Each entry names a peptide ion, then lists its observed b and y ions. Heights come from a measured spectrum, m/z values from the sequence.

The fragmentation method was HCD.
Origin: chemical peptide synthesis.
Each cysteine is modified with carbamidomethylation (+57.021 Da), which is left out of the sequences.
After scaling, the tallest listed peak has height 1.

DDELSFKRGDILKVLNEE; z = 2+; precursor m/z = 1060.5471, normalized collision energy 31
148.060:0.01 y1
231.061:0.11 b2
277.103:0.11 y2
360.104:0.37 b3
391.146:0.19 y3
473.188:0.08 b4
504.230:0.16 y4
560.220:0.06 b5
582.270:0.05 b10²⁺
603.298:0.13 y5
638.812:0.05 b11²⁺
695.354:0.09 b12²⁺
707.407:0.01 y12²⁺
731.393:0.24 y6
759.402:0.72 b13²⁺
780.941:0.03 y13²⁺
808.936:1.00 b14²⁺
824.457:0.05 y14²⁺
844.477:0.08 y7
865.478:0.88 b15²⁺
880.999:0.11 y15²⁺
922.499:0.46 b16²⁺
945.520:0.25 y16²⁺
957.562:0.08 y8
987.021:0.52 b17²⁺
991.484:0.07 b8
1003.034:0.18 y17²⁺
1048.506:0.03 b9
1129.610:0.03 y10
1163.533:0.27 b10
1276.617:0.11 b11
1285.711:0.05 y11
1389.701:0.24 b12
1413.806:0.03 y12
1517.796:0.25 b13
1560.874:0.02 y13
1616.864:0.11 b14
1647.906:0.02 y14
1729.948:0.03 b15

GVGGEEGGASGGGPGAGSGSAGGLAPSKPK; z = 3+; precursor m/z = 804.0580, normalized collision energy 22
147.113:0.01 y1
157.097:0.16 b2
214.119:0.07 b3
244.166:0.15 y2
271.140:0.10 b4
278.676:0.02 y5²⁺
314.195:0.02 y6²⁺
370.737:0.01 y7²⁺
372.261:0.02 y3
399.248:0.03 y8²⁺
400.183:0.28 b5
427.758:0.07 y9²⁺
459.293:0.01 y4
463.277:0.06 y10²⁺
506.793:0.04 y11²⁺
529.225:0.33 b6
535.304:0.08 y12²⁺
556.345:0.32 y5
578.820:0.05 y13²⁺
586.247:0.12 b7
607.330:0.15 y14²⁺
627.382:0.16 y6
642.849:0.04 y15²⁺
643.268:0.07 b8
714.305:0.24 b9
719.886:0.18 y17²⁺
740.466:0.04 y7
748.397:0.15 y18²⁺
776.908:0.20 y19²⁺
797.488:0.07 y8
801.337:0.15 b10
805.418:0.69 y20²⁺
848.934:0.87 y21²⁺
854.509:0.20 y9
858.359:0.04 b11
884.453:0.25 y22²⁺
912.964:0.39 y23²⁺
915.380:0.04 b12
925.547:0.06 y10
941.474:1.00 y24²⁺
972.402:0.05 b13
1005.996:0.51 y25²⁺
1012.579:0.03 y11
1069.600:0.04 y12
1070.517:0.11 y26²⁺
1099.028:0.04 y27²⁺
1126.476:0.03 b15
1127.538:0.33 y28²⁺
1156.632:0.01 y13
1197.513:0.06 b16
1213.654:0.04 y14
1854.821:0.01 b25

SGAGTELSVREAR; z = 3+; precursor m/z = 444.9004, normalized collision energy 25
145.061:0.26 b2
175.119:0.01 y1
216.098:0.09 b3
246.156:0.06 y2
273.119:0.02 b4
315.688:0.01 y5²⁺
359.204:0.03 y6²⁺
374.167:0.01 b5
375.199:0.01 y3
415.746:0.06 y7²⁺
480.267:0.12 y8²⁺
503.210:0.01 b6
530.791:0.20 y9²⁺
531.300:0.09 y4
559.302:1.00 y10²⁺
594.820:0.64 y11²⁺
623.331:0.33 y12²⁺

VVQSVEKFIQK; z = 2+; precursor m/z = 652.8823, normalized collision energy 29
147.113:0.38 y1
199.144:0.45 b2
275.171:0.24 y2
327.203:0.27 b3
388.255:0.11 y3
414.235:0.13 b4
489.785:0.07 y8²⁺
535.324:0.24 y4
553.814:0.84 y9²⁺
603.348:0.49 y10²⁺
642.346:0.05 b6
663.419:0.28 y5
792.461:0.41 y6
891.530:0.33 y7
917.509:0.23 b8
978.562:1.00 y8
1030.593:0.27 b9
1106.620:0.72 y9
1158.652:0.08 b10
1205.689:0.07 y10

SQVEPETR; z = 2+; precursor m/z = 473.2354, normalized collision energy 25
175.119:0.08 y1
216.098:0.94 b2
251.635:0.02 y4²⁺
276.167:0.07 y2
315.166:0.20 b3
365.690:0.01 y6²⁺
444.209:0.12 b4
502.262:0.55 y4
631.305:0.47 y5
730.373:1.00 y6
771.352:0.02 b7

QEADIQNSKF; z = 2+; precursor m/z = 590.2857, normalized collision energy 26
166.086:0.34 y1
258.108:0.42 b2
294.181:0.29 y2
312.161:0.04 y5²⁺
329.146:0.13 b3
368.703:0.07 y6²⁺
381.213:0.30 y3
426.217:0.02 y7²⁺
444.173:0.07 b4
461.735:0.11 y8²⁺
495.256:0.71 y4
507.746:0.13 b9²⁺
526.256:0.01 y9²⁺
557.257:0.09 b5
623.315:1.00 y5
685.315:0.05 b6
736.399:0.56 y6
799.358:0.04 b7
851.426:0.47 y7
886.390:0.06 b8
922.463:0.82 y8
1014.485:0.01 b9
1051.505:0.11 y9

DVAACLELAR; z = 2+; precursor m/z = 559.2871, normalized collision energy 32
175.119:0.08 y1
215.103:0.59 b2
246.156:0.07 y2
286.140:0.37 b3
357.177:0.07 b4
359.240:0.15 y3
381.202:0.15 y6²⁺
416.721:0.03 y7²⁺
452.239:0.01 y8²⁺
488.283:0.28 y4
517.208:0.01 b5
601.367:0.41 y5
630.292:0.01 b6
759.334:0.01 b7
761.397:0.72 y6
832.435:0.69 y7
903.472:1.00 y8

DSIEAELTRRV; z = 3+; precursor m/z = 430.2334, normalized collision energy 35
118.086:0.24 y1
203.066:0.09 b2
274.187:0.03 y2
322.714:0.06 y5²⁺
387.235:0.02 y6²⁺
422.754:0.41 y7²⁺
430.288:0.06 y3
487.275:1.00 y8²⁺
531.336:0.04 y4
543.817:0.47 y9²⁺
587.333:0.06 y10²⁺
644.420:0.06 y5